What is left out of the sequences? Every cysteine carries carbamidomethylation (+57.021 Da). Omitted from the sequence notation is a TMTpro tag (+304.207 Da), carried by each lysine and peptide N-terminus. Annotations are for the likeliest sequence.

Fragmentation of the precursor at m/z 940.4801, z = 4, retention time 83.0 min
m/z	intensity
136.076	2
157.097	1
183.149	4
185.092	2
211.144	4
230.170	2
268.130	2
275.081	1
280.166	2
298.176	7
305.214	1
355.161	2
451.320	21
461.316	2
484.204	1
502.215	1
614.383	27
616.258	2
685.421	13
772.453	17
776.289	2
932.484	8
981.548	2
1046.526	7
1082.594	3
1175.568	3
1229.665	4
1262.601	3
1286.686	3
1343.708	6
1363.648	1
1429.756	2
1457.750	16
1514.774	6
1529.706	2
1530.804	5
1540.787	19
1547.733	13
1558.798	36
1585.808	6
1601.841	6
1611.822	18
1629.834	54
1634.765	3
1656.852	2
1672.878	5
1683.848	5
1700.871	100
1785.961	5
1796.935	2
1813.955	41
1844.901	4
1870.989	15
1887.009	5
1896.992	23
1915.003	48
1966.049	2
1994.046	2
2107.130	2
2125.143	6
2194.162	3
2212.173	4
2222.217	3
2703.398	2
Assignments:
- 451.32: y1
- 614.38: y2
- 685.42: y3
- 772.45: y4
- 932.48: y5
- 1046.53: y6
- 1175.57: y7
- 1262.60: y8
- 1363.65: y9
- 1547.73: y11
- 1634.77: y12
- 1844.90: y14
- 461.32: b1
- 981.55: b5
- 1082.59: b6
- 1229.67: b7
- 1286.69: b8
- 1343.71: b9
- 1457.75: b10
- 1558.80: b11
- 1629.83: b12
- 1700.87: b13
- 1813.96: b14
- 1915.00: b15
- 2125.14: b17
- 2212.17: b18
- 1540.79: b11-18
- 1611.82: b12-18
- 1683.85: b13-17
- 1796.94: b14-17
- 1896.99: b15-18
- 1994.05: b16-18
- 2107.13: b17-18
- 2194.16: b18-18
- 1429.76: a10
- 1530.80: a11
- 1601.84: a12
- 1672.88: a13
- 1785.96: a14
- 1887.01: a15
- 157.10: int(SP-28)
- 183.15: int(PL-28)
- 185.09: int(SP)
- 211.14: int(PL)
- 275.08: int(NC)
- 280.17: int(PLS-18)
- 298.18: int(PLS)
- 502.22: int(PSTSE)
- 616.26: int(PSTSEN)
- 136.08: immonium Y
- 305.21: cleaved tag
Proposed peptides:
#1 RPEFFTFGGNTAALTPLSPSTSENCSAYK (99%)
Mods: only the fixed ones | Chemical formula: C155[13C]14H258N38[15N]4O52S | Intensity explained: 93% | Cleavages seen: 23 of 28 | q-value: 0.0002 | Source protein: Trafficking protein particle complex subunit 8 (Trappc8, F1M9W9) | Residues: 959-987 | Protein's organism: Rattus norvegicus | Observed mass: 3757.891 Da | Stretches of unproven order: P2-F5, P16-L17, P19-S20

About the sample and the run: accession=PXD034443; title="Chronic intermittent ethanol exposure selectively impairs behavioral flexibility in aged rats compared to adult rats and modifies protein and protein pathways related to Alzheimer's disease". The sample was sourced from Rattus norvegicus. The sample: material: hippocampus; time: young adult (8 weeks old at start); tmt mix: ethanol gavage and water gavage rats; fraction: 13. Peptides were produced with trypsin as the protease. The instrument in this experiment was Q Exactive HF.